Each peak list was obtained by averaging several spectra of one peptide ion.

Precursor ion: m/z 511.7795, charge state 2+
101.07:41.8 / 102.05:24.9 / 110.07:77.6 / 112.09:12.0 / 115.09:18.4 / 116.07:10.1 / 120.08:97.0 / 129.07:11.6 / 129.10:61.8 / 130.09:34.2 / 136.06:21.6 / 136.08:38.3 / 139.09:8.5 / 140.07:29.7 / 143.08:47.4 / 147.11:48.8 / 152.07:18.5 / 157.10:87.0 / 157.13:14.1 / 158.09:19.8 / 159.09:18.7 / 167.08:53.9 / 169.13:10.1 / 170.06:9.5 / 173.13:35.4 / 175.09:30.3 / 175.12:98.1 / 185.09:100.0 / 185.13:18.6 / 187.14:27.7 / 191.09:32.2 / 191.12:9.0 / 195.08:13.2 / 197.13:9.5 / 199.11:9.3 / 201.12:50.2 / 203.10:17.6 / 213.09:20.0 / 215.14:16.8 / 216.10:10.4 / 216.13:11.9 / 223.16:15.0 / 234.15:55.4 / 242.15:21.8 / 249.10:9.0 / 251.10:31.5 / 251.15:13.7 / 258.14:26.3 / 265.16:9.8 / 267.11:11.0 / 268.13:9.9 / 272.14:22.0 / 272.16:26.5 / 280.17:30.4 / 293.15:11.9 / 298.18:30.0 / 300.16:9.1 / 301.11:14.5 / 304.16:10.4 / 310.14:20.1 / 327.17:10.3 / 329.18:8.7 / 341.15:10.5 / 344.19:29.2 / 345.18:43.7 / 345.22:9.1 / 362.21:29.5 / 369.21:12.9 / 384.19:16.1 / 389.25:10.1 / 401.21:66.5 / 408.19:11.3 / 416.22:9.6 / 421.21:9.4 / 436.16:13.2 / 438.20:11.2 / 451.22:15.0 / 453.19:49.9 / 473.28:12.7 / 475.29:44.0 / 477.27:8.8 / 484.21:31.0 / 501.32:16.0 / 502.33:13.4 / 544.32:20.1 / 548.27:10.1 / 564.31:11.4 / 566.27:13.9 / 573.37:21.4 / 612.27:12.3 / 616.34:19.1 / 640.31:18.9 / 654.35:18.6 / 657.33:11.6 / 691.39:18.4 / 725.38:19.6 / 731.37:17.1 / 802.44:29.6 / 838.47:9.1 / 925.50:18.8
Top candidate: PSLAY[+15.9949]LQSK (moderate, 75%); PSIAY[+15.9949]LQSK (very low, 25%)
Labelled peaks for the first candidate: y1+ 147.11 | y2+ 234.15 | y3+ 362.21 | y4+ 475.29 | y5+ 654.35 | y6+ 725.38 | y7+ 838.47 | y8+ 925.50 | b2+ 185.09 | b3+ 298.18 | b4+ 369.21 | b5+ 548.27 | y1-H2O+ 129.10 | y1-NH3+ 130.09 | y2-H2O+ 216.13 | y3-H2O+ 344.19 | y3-NH3+ 345.18 | b2-H2O+ 167.08 | b3-H2O+ 280.17 | a2+ 157.10 | internal SLA 272.16 | internal LQS 329.18 | internal Y[+15.9949]LQ 421.21 | internal SLAY[+15.9949] 451.22 | internal LAY[+15.9949]L 477.27 | Q immonium 101.07 | Y immonium 136.08

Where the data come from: Origin (species): Escherichia coli. The peptide ions were fragmented by HCD.